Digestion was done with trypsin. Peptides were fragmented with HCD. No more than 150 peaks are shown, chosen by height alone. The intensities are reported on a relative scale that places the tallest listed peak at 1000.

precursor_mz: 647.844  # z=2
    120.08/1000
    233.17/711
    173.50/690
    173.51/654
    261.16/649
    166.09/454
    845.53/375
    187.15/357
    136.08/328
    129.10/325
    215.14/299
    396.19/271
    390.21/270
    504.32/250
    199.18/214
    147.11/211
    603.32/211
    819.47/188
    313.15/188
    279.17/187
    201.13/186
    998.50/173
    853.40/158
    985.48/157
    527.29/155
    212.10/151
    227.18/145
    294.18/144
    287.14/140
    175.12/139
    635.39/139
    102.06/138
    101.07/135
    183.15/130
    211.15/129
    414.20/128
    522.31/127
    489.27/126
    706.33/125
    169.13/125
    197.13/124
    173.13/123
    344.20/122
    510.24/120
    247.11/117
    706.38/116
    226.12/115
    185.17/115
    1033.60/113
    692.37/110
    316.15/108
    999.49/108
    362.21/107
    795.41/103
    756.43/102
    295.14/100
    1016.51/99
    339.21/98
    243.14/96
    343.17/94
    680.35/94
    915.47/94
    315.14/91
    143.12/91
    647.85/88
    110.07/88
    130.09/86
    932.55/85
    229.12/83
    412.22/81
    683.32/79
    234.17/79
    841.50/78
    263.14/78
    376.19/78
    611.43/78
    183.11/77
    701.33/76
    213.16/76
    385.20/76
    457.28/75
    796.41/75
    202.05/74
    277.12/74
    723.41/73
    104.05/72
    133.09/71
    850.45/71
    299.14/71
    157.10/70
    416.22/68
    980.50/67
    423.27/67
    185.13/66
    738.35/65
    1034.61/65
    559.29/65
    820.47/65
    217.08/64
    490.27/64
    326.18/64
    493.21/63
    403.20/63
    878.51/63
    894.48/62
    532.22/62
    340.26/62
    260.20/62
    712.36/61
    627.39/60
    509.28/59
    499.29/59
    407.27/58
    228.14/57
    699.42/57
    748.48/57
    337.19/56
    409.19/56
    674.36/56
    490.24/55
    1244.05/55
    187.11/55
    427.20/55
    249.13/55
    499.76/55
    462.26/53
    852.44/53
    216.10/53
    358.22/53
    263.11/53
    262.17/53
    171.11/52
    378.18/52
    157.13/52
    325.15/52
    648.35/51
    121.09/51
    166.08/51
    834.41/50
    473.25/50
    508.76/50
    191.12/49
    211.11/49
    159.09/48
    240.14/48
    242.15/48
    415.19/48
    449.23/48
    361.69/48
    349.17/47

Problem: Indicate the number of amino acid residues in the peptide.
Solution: Its length is 11 residues.

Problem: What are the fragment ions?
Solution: y1 +F at 166.09; y2 +L at 279.17; y6 at 692.37; b2 +LF at 261.16; b3 +E at 390.21; b4 +V at 489.27; b5 +N at 603.32; b8 +PSQ at 915.47; b9 +T at 1016.51; y4-H2O at 490.27; y6-H2O at 674.36; b9-H2O at 998.50; b9-NH3 at 999.49; a2 at 233.17; a3 at 362.21; prec++ at 647.85; int(PSQ-H2O) at 295.14; int(NPS) at 299.14; int(PSQ) at 313.15; int(EVN-H2O) at 325.15; int(EVN) at 343.17; int(FEV) at 376.19; int(PSQT) at 414.20; int(NPSQ) at 427.20; int(FEVN) at 490.24; int(PSQTL) at 527.29; immonium Q at 101.07; immonium E at 102.06; immonium F at 120.08; immonium F iso1 at 121.09; a2 iso1 at 234.17; b2 iso1 at 262.17; prec++ iso1 at 648.35

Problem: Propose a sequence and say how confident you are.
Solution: LFEVNPSQTLF
Assignment confidence: 0.99